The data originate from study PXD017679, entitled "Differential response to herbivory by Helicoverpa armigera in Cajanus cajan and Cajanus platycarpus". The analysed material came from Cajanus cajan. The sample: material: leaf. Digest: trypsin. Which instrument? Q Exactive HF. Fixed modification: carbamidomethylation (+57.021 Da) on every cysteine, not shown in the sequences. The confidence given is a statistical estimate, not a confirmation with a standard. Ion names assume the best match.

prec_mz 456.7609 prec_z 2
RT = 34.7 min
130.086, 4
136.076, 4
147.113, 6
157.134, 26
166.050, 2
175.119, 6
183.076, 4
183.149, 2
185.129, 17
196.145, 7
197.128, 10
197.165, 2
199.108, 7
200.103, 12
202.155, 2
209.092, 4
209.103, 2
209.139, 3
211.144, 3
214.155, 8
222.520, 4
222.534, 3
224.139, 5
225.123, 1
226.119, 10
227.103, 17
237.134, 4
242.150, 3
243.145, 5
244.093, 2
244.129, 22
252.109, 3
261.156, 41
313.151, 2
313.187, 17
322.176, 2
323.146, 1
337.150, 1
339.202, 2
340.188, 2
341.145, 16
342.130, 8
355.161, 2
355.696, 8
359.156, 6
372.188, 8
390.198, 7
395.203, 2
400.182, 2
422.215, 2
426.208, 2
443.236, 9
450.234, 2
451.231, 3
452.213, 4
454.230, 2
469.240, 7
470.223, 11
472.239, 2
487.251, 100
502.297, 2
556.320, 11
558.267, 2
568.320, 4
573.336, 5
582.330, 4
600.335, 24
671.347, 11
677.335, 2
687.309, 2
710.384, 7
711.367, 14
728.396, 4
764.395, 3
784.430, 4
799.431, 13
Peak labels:
147.11,y(1)+
261.16,y(2)+
390.20,y(3)+
487.25,y(4)+
244.13,y(4)++
600.34,y(5)+
728.40,y(6)+
799.43,y(7)+
185.13,b(2)+
313.19,b(3)+
130.09,y(1)-NH3+
243.15,y(2)-H2O+
372.19,y(3)-H2O+
469.24,y(4)-H2O+
470.22,y(4)-NH3+
582.33,y(5)-H2O+
710.38,y(6)-H2O+
711.37,y(6)-NH3+
355.70,y(6)-H2O++
157.13,a(2)+
183.15,internal LP-CO
199.11,internal PE-CO
200.10,internal AQ
209.09,internal PE-H2O
211.14,internal LP
214.16,internal QL-CO
227.10,internal PE
242.15,internal QL
244.09,internal EN
322.18,internal LPE-H2O
339.20,internal QLP
340.19,internal LPE
341.15,internal PEN
454.23,internal LPEN
Best match: LAQLPENK
Certainty: 0.99
Next best: nothing close
Modified residues: none
Molecular formula: C40H69N11O13
Calculated mass: 911.5076 Da
Intensity explained: 72%
Taxon: Cajanus cajan
Observed mass: 911.507 Da
Order taken from the database: none
Probably mixed in: HVTGYELGGHAVK [z=3] - b(2)+ 237.13, b(4)+ 395.20, b(5)+ 558.27, y(6)+ 568.32, b(6)+ 687.31